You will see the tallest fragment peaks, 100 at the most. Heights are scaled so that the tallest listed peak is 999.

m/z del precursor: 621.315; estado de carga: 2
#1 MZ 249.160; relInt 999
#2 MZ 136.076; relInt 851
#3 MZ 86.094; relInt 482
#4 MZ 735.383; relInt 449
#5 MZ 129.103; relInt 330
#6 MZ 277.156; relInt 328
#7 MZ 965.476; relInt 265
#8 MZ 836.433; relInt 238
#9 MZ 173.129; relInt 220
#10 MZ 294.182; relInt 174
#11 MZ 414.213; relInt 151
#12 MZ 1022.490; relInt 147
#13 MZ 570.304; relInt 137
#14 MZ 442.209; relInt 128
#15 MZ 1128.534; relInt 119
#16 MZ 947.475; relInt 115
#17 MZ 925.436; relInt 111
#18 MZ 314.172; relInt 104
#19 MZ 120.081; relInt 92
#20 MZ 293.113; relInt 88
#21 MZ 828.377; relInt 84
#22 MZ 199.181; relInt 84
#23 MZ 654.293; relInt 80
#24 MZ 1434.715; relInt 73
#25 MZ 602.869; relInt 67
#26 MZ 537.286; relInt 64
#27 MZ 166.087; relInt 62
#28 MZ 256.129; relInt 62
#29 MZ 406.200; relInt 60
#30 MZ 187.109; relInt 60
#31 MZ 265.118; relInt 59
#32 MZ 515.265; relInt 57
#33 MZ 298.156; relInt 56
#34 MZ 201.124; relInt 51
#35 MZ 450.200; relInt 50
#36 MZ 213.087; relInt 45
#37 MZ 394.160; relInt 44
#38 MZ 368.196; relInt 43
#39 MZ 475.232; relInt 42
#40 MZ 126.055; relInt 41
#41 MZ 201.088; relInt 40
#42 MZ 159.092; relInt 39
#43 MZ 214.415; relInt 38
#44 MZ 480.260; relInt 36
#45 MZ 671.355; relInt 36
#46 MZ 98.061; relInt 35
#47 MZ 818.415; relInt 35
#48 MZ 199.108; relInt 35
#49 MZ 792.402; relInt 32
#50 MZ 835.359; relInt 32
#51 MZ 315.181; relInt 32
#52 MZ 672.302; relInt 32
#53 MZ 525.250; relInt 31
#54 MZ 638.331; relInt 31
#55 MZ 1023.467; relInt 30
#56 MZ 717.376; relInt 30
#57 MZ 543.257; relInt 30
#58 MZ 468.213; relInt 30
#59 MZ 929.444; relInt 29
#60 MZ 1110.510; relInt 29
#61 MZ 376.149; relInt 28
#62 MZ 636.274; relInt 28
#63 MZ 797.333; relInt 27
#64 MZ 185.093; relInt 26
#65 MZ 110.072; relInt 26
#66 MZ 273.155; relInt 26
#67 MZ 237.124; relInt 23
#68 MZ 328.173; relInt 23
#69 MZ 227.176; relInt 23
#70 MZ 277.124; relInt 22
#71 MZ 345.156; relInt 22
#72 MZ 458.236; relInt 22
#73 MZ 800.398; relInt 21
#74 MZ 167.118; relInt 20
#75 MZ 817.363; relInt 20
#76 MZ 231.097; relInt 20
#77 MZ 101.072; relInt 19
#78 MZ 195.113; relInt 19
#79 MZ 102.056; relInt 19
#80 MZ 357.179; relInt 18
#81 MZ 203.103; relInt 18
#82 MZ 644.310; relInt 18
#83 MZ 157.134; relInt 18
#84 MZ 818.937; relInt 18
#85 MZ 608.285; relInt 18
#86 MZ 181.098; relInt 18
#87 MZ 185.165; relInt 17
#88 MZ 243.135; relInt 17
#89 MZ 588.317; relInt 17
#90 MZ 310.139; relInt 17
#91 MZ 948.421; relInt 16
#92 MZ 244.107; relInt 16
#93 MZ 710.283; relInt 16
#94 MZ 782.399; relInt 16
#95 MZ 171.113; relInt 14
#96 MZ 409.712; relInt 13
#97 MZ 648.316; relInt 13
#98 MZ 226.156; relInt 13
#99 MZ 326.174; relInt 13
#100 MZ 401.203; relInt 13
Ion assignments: 166.09 y1, 294.18 y2, 480.26 y3, 537.29 y4, 638.33 y5, 735.38 y6, 368.20 y6 2+, 836.43 y7, 965.48 y8, 1128.53 y9, 277.16 b2, 406.20 b3, 717.38 y6-H2O, 818.42 y7-H2O, 409.71 y7-H2O 2+, 249.16 a2, 171.11 TP-CO internal, 181.10 TP-H2O internal, 199.11 TP internal, 203.10 ET-CO internal, 213.09 ET-H2O internal, 231.10 ET internal, 244.11 GW internal, 256.13 PTG internal, 265.12 YE-CO internal, 293.11 YE internal, 315.18 WK internal, 345.16 TGW internal, 357.18 TPTG internal, 376.15 YET-H2O internal, 394.16 YET internal, 442.21 PTGW internal, 570.30 PTGWK internal, 102.06 imm(E), 120.08 imm(F), 136.08 imm(Y), 159.09 imm(W)
Peptide matches:
1) LYETPTGWKF 99%
Mods: none
Formula: C61H84N12O16
Calculated mass: 1240.6128 Da
Explained intensity: 58%
Bond coverage: 9 of 9
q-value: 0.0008
Protein's organism: Homo sapiens
Precursor neutral mass: 1240.615 Da
Order taken from the database: none

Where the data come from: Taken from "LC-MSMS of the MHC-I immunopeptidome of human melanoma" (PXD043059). The sample was obtained from Homo sapiens. The peptides were analyzed without enzymatic digestion. Mass spectrometer used: orbitrap.